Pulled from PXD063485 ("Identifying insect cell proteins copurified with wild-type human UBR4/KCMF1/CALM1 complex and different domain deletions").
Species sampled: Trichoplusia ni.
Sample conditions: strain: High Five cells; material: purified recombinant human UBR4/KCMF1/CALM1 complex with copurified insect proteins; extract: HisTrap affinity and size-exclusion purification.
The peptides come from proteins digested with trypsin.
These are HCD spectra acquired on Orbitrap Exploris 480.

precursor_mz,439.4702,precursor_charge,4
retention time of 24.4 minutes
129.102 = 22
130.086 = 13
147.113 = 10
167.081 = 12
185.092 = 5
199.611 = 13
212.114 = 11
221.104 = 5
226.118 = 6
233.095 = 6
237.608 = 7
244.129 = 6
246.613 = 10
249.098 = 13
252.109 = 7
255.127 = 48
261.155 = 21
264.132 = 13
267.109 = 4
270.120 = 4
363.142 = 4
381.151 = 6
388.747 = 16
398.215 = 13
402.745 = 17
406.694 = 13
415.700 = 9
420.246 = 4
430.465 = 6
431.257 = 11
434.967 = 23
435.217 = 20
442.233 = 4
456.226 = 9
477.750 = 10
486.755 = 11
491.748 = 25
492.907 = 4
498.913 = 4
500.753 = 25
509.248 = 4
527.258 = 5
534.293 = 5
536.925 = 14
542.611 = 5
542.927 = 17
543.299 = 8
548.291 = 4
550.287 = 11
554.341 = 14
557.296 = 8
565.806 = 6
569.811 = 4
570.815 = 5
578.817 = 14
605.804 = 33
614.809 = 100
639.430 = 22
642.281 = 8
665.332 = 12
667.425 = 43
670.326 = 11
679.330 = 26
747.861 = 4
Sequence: EMERQRVAIDEHNK (prob. 0.99)
PTMs: none; Monoisotopic mass: 1753.8530 Da; Cleavages seen: 8 of 13; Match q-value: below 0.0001; Protein: Structural maintenance of chromosomes protein (LOC113505843, A0A7E5WUG4); Location: 440-453; Neutral mass: 1753.852 Da; Stretches of unproven order: M2-R6, V7-A8
Annotation: 129.102 is y(1)-18, 130.086 is y(1)-17, 147.113 is y(1), 199.611 is y(3)^2, 233.095 is a(2), 244.129 is y(2)-17, 249.098 is int(EH-18), 252.109 is int(HN), 255.127 is y(4)-18^2, 261.155 is y(2), 264.132 is y(4)^2, 267.109 is int(EH), 363.142 is int(EHN-18), 381.151 is int(EHN), 398.215 is y(3), 406.694 is b(6)-18^2, 415.700 is b(6)^2, 434.967 is precursor-18^4, 435.217 is precursor-17^4, 456.226 is b(7)-18^2, 491.748 is b(8)-18^2, 498.913 is b(12)^3, 500.753 is b(8)^2, 509.248 is y(4)-18, 527.258 is y(4), 536.925 is b(13)^3, 542.611 is y(13)^3, 548.291 is b(9)-18^2, 557.296 is b(9)^2, 605.804 is b(10)-18^2, 614.809 is b(10)^2, 642.281 is y(5), 670.326 is b(11)-18^2, 679.330 is b(11)^2, 747.861 is b(12)^2